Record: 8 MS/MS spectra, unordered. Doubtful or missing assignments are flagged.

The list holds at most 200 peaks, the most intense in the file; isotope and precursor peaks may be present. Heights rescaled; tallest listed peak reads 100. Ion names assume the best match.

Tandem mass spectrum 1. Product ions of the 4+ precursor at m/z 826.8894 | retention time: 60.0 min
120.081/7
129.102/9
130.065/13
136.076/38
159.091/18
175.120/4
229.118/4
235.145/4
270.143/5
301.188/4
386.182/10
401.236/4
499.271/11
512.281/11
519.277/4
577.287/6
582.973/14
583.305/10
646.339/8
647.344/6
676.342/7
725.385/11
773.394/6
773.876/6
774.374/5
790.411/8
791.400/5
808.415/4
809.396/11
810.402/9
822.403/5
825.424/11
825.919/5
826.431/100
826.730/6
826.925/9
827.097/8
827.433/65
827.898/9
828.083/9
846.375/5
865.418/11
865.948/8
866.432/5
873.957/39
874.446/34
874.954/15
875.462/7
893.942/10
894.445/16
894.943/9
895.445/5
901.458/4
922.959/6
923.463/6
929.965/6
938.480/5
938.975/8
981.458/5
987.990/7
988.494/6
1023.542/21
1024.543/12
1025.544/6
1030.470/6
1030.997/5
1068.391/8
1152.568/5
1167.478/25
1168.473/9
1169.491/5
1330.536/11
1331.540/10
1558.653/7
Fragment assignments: 175.120 -> y1 +R, 577.287 -> y4 +C(cam)IE, 676.342 -> y5 +V, 1023.542 -> y8 +PHI, 512.281 -> y8 2+, 725.385 -> y12 2+, 873.957 -> y15 2+ +PAE, 582.973 -> y15 3+, 938.480 -> y16 2+ +E, 987.990 -> y17 2+ +V, 1068.391 -> b9, 1167.478 -> b10 +V, 1330.536 -> b11 +Y, 1558.653 -> b13 +VE, 929.965 -> y16-NH3 2+, 822.403 -> parent-H2O 4+, 229.118 -> internal VE, 136.076 -> imm. Y, 583.305 -> y15 3+ iso1, 938.975 -> y16 2+ iso1, 988.494 -> y17 2+ iso1, 1024.543 -> y8 iso1, 1025.544 -> y8 iso2, 1168.473 -> b10 iso1, 1331.540 -> b11 iso1
What it could be:
1. N(deam)SMYHVGDYVYVEPAEANLQPHIVC(cam)IER 75%

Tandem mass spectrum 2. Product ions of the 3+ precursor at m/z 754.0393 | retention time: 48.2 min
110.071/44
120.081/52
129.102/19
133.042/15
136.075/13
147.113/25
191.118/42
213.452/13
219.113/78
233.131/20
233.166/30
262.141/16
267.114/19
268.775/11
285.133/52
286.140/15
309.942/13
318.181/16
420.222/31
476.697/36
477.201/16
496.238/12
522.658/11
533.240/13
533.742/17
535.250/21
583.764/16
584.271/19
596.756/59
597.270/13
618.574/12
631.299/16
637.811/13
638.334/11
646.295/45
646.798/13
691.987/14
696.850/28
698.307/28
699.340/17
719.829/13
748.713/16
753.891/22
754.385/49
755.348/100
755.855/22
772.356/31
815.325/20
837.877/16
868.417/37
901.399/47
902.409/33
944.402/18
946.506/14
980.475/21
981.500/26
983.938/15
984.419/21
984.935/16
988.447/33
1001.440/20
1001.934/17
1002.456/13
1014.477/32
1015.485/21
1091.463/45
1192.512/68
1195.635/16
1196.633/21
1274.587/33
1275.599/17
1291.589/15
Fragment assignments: 147.113 -> y1 +K, 420.222 -> y3 +SW, 535.250 -> y4 +N(deam), 698.307 -> y5 +Y, 868.417 -> y7 +AV, 981.500 -> y8 +L, 1195.635 -> y10 +TL, 285.133 -> b2 +FH, 815.325 -> b7, 476.697 -> b8 2+ +H, 533.240 -> b9 2+ +L, 583.764 -> b10 2+ +T, 696.850 -> b12 2+ +LL, 129.102 -> y1-H2O, 631.299 -> b11-H2O 2+, 110.071 -> imm. H, 120.081 -> imm. F, 136.075 -> imm. Y, 477.201 -> b8 2+ iso1, 533.742 -> b9 2+ iso1, 584.271 -> b10 2+ iso1, 1196.633 -> y10 iso1
What it could be:
1. FHQTEGDHLTLLAVYN(deam)SWK 99%

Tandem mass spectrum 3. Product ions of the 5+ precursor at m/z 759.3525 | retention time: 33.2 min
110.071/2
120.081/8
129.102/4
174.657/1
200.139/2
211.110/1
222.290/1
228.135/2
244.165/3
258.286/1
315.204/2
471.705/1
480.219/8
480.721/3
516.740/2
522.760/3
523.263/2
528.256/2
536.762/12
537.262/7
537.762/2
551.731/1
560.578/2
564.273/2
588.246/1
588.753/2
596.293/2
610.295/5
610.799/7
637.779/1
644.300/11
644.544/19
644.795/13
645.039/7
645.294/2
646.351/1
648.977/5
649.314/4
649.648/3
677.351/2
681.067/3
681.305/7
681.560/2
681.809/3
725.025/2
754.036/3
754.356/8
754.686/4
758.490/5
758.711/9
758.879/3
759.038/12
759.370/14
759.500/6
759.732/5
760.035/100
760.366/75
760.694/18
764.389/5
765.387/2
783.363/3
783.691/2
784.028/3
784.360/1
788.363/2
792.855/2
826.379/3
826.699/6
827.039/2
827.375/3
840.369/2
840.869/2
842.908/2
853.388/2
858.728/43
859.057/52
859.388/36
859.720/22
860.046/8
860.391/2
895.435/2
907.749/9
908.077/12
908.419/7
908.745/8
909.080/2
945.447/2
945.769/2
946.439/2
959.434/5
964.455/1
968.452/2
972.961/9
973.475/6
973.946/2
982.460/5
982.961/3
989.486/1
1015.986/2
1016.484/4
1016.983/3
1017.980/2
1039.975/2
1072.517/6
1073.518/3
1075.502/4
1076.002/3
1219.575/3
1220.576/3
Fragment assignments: 564.273 -> y6, 677.351 -> y7 +I, 764.389 -> y8 +S, 895.435 -> y9 +M, 516.740 -> y10 2+ +H, 754.356 -> y20 3+, 783.363 -> y21 3+ +S, 826.379 -> y22 3+ +E, 858.728 -> y23 3+ +P, 907.749 -> y24 3+ +F, 945.447 -> y25 3+ +L, 959.434 -> b7, 480.219 -> b7 2+, 1072.517 -> b8 +L, 536.762 -> b8 2+, 1219.575 -> b9 +F, 610.295 -> b9 2+, 471.705 -> b7-NH3 2+, 528.256 -> b8-NH3 2+, 110.071 -> imm. H, 120.081 -> imm. F, 480.721 -> b7 2+ iso1, 537.262 -> b8 2+ iso1, 537.762 -> b8 2+ iso2, 610.799 -> b9 2+ iso1, 754.686 -> y20 3+ iso1, 765.387 -> y8 iso1, 783.691 -> y21 3+ iso1, 784.028 -> y21 3+ iso2, 784.360 -> y21 3+ iso3, 859.057 -> y23 3+ iso1, 859.388 -> y23 3+ iso2, 859.720 -> y23 3+ iso3, 908.077 -> y24 3+ iso1, 908.419 -> y24 3+ iso2, 908.745 -> y24 3+ iso3, 1073.518 -> b8 iso1, 1220.576 -> b9 iso1
What it could be:
1. KE(cam)KEEEELFPESERPEMLSEQEHMSISGSSAR 5%
2. KEKE(cam)EEELFPESERPEMLSEQEHMSISGSSAR 5%
3. KEKEE(cam)EELFPESERPEMLSEQEHMSISGSSAR 5%
4. KEKEEE(cam)ELFPESERPEMLSEQEHMSISGSSAR 5%
The fragments leave the site open.

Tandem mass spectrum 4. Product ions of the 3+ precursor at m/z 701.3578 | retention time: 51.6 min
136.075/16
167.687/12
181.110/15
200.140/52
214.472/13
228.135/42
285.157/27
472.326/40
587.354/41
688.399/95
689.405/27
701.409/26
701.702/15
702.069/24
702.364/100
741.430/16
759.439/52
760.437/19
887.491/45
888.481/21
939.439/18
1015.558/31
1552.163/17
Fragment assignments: 472.326 -> y4, 587.354 -> y5 +N(deam), 688.399 -> y6 +T, 759.439 -> y7 +A, 887.491 -> y8 +Q, 1015.558 -> y9 +Q, 228.135 -> b2 +NL, 285.157 -> b3 +G, 741.430 -> y7-H2O, 939.439 -> b9-NH3, 200.140 -> a2, 689.405 -> y6 iso1, 760.437 -> y7 iso1
What it could be:
1. NLGIESQDVMQQATN(deam)AILR 90%

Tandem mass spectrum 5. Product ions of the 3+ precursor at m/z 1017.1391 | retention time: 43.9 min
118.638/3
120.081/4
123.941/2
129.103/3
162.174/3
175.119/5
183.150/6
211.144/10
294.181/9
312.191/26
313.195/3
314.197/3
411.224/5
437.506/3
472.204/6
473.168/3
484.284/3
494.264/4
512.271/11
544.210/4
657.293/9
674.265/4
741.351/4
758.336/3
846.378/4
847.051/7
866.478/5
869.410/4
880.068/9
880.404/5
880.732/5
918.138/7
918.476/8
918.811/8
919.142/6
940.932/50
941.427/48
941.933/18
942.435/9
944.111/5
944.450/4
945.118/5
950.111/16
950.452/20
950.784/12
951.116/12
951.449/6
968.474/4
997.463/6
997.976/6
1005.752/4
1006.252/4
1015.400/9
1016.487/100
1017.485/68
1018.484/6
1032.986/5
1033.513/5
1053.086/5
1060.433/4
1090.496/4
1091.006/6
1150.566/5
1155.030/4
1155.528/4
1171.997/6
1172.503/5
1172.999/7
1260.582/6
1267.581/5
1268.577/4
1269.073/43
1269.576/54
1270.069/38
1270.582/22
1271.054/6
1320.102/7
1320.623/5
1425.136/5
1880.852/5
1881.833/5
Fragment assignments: 175.119 -> y1 +R, 472.204 -> y3 +C(cam)H, 674.265 -> y5 +SD, 1015.400 -> y8 +PED, 1880.852 -> y17, 940.932 -> y17 2+, 997.463 -> y18 2+ +L, 1032.986 -> y19 2+ +A, 1090.496 -> y20 2+ +D, 1155.030 -> y21 2+ +E, 1269.073 -> y23 2+ +PM, 950.111 -> y26 3+ +PLT, 411.224 -> b4, 512.271 -> b5 +T, 869.410 -> b8 +PME, 1260.582 -> y23-NH3 2+, 494.264 -> b5-H2O, 1150.566 -> b11-H2O, 183.150 -> internal PL-CO, 211.144 -> internal PL, 294.181 -> internal PLT-H2O, 312.191 -> internal PLT, 473.168 -> internal PMED, 544.210 -> internal PMEDA, 657.293 -> internal PMEDAL, 313.195 -> internal PLT iso1, 941.427 -> y17 2+ iso1, 941.933 -> y17 2+ iso2, 942.435 -> y17 2+ iso3, 950.452 -> y26 3+ iso1, 950.784 -> y26 3+ iso2, 951.116 -> y26 3+ iso3, 1091.006 -> y20 2+ iso1, 1155.528 -> y21 2+ iso1, 1269.576 -> y23 2+ iso1, 1270.069 -> y23 2+ iso2
What it could be:
1. AEPLTPMEDALPPSLSGQAKPEDSDC(cam)HR with an M+1 precursor 90%

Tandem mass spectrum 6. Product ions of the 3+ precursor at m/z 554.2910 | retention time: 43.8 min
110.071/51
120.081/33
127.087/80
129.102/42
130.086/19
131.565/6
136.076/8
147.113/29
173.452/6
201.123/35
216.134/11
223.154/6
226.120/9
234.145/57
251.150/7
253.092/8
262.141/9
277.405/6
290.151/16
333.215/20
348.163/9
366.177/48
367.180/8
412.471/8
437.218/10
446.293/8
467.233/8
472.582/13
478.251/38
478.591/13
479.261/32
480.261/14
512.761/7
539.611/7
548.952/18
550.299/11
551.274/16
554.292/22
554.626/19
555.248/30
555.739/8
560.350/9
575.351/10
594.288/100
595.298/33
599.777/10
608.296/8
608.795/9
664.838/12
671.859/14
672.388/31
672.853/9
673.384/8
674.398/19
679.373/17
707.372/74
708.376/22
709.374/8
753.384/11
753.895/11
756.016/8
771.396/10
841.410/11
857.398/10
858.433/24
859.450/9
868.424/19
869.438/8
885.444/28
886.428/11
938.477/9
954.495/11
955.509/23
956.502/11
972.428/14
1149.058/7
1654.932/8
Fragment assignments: 147.113 -> y1 +K, 234.145 -> y2 +S, 333.215 -> y3 +V, 446.293 -> y4 +L, 560.350 -> y5 +N, 954.495 -> y9, 366.177 -> b3 +DIH, 479.261 -> b4 +L, 594.288 -> b5 +D, 707.372 -> b6 +L, 551.274 -> b10 2+, 608.296 -> b11 2+ +N, 664.838 -> b12 2+ +L, 129.102 -> y1-H2O, 130.086 -> y1-NH3, 216.134 -> y2-H2O, 771.396 -> y7-NH3, 348.163 -> b3-H2O, 599.777 -> b11-NH3 2+, 201.123 -> a2, 679.373 -> a6, 554.292 -> parent 3+, 223.154 -> internal IH-CO, 251.150 -> internal IH, 110.071 -> imm. H, 367.180 -> b3 iso1, 480.261 -> b4 iso1, 554.626 -> parent 3+ iso1, 608.795 -> b11 2+ iso1, 708.376 -> b6 iso1, 709.374 -> b6 iso2
What it could be:
1. DIHLDLPS(-h2o)NNNLVSK 80%

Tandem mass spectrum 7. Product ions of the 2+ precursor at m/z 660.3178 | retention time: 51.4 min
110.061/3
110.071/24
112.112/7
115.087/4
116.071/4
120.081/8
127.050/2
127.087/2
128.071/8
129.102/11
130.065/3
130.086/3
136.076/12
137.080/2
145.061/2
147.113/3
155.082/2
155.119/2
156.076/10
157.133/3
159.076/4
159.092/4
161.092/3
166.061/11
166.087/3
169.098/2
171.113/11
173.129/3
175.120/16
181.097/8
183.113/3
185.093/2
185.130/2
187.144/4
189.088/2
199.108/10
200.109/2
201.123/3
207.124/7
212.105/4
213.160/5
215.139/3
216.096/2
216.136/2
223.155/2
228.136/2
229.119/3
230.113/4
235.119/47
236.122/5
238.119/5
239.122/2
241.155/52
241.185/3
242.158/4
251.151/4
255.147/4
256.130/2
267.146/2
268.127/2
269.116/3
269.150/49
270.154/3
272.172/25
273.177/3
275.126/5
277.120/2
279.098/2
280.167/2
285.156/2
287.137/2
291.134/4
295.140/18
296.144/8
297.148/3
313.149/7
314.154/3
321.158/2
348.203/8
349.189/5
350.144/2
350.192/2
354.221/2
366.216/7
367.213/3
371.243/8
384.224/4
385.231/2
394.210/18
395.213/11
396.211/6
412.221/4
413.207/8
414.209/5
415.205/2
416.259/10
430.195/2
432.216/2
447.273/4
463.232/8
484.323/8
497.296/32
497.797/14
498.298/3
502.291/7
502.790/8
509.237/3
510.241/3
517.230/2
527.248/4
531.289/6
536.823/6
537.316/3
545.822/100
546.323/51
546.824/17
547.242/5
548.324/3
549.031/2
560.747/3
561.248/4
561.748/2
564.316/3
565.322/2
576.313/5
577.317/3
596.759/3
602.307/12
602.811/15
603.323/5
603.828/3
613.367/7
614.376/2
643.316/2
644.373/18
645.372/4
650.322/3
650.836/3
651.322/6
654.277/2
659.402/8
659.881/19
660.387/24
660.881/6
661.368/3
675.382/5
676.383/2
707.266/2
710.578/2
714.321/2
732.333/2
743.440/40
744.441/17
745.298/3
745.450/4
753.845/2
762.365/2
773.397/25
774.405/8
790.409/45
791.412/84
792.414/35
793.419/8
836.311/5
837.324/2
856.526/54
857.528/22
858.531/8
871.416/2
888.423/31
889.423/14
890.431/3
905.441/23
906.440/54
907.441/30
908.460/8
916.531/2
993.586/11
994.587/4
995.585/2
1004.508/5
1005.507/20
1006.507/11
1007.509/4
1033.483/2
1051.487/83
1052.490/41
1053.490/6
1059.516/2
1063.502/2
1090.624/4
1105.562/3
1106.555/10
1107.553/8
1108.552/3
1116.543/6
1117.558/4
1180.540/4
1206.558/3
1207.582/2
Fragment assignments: 175.120 -> y1 +R, 272.172 -> y2 +P, 371.243 -> y3 +V, 484.323 -> y4 +L, 613.367 -> y5 +E, 773.397 -> y6 +C(cam), 888.423 -> y7 +D, 1051.487 -> y8 +Y, 1180.540 -> y9 +E, 269.150 -> b2 +(+26)-IE, 432.216 -> b3 +Y, 547.242 -> b4 +D, 707.266 -> b5 +C(cam), 836.311 -> b6 +E, 255.147 -> y2-NH3, 1033.483 -> y8-H2O, 112.112 -> a1, 241.155 -> a2, 651.322 -> parent-H2O 2+, 136.076 -> imm. Y, 137.080 -> imm. Y iso1, 242.158 -> a2 iso1, 270.154 -> b2 iso1, 273.177 -> y2 iso1, 614.376 -> y5 iso1, 774.405 -> y6 iso1, 889.423 -> y7 iso1, 890.431 -> y7 iso2, 1052.490 -> y8 iso1, 1053.490 -> y8 iso2
What it could be:
1. (+26)-IEYDC(cam)ELVPR 85%

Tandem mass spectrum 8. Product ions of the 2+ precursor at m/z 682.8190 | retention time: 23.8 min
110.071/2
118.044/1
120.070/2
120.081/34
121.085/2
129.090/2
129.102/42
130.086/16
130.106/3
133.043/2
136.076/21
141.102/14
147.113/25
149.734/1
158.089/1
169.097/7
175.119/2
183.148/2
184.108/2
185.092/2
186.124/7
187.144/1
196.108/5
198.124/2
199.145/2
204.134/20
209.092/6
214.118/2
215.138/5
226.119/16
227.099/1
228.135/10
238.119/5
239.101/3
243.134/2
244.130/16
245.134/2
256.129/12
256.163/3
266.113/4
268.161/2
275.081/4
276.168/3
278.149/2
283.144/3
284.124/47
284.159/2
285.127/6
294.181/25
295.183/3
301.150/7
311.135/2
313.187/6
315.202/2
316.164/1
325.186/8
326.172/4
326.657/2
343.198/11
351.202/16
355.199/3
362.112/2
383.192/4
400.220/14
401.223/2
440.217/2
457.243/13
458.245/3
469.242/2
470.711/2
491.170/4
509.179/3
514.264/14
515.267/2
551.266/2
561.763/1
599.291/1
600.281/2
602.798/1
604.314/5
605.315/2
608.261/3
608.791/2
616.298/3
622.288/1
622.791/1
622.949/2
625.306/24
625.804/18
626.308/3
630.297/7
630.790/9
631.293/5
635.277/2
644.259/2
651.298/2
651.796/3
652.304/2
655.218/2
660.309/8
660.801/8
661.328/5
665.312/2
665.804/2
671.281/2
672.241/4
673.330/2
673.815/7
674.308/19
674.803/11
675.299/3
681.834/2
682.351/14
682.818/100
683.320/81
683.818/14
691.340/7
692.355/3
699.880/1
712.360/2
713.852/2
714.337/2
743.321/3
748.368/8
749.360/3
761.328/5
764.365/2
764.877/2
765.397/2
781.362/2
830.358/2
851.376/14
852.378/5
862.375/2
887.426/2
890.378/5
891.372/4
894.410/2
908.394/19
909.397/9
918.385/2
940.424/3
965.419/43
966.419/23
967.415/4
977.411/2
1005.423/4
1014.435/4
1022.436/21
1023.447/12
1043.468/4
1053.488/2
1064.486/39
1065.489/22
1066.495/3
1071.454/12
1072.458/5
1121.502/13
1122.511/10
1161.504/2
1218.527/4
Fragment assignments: 147.113 -> y1 +K, 294.181 -> y2 +F, 457.243 -> y3 +Y, 604.314 -> y4 +F, 691.340 -> y5 +S, 851.376 -> y6 +C(cam), 965.419 -> y7 +N, 1064.486 -> y8 +V, 625.306 -> y9 2+ +K(cam), 301.150 -> b2 +DK(cam), 400.220 -> b3 +V, 514.264 -> b4 +N, 761.328 -> b6 +C(cam)S, 908.394 -> b7 +F, 1071.454 -> b8 +Y, 1218.527 -> b9 +F, 129.102 -> y1-H2O, 130.086 -> y1-NH3, 276.168 -> y2-H2O, 440.217 -> y3-NH3, 673.330 -> y5-H2O, 616.298 -> y9-H2O 2+, 284.124 -> b2-NH3, 383.192 -> b3-NH3, 743.321 -> b6-H2O, 890.378 -> b7-H2O, 1043.468 -> a8, 673.815 -> parent-H2O 2+, 674.308 -> parent-NH3 2+, 682.818 -> parent 2+, 186.124 -> internal VN-CO, 214.118 -> internal VN, 275.081 -> internal NC(cam), 362.112 -> internal NC(cam)S, 509.179 -> internal NC(cam)SF, 120.081 -> imm. F, 133.043 -> imm. C(cam), 136.076 -> imm. Y, 121.085 -> imm. F iso1, 130.106 -> y1-H2O iso1, 285.127 -> b2-NH3 iso1, 295.183 -> y2 iso1, 401.223 -> b3 iso1, 458.245 -> y3 iso1, 515.267 -> b4 iso1, 605.315 -> y4 iso1, 625.804 -> y9 2+ iso1, 626.308 -> y9 2+ iso2, 683.320 -> parent 2+ iso1, 683.818 -> parent 2+ iso2, 852.378 -> y6 iso1, 909.397 -> b7 iso1, 966.419 -> y7 iso1, 967.415 -> y7 iso2, 1065.489 -> y8 iso1, 1066.495 -> y8 iso2, 1072.458 -> b8 iso1
What it could be:
1. DK(cam)VNC(cam)SFYFK 30%
2. (cam)-DKVNC(cam)SFYFK 5%
The fragments leave the site open.

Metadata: The specimen is from Homo sapiens. The study asks how the deubiquitinase JOSD2 promotes non-small cell lung cancer growth, and it identifies LKB1 as a substrate whose kinase activity JOSD2 suppresses. Sample details: material: cell lysate affinity pull-down. The digest was prepared with trypsin. Note that the data were acquired on Q Exactive Plus with HCD fragmentation.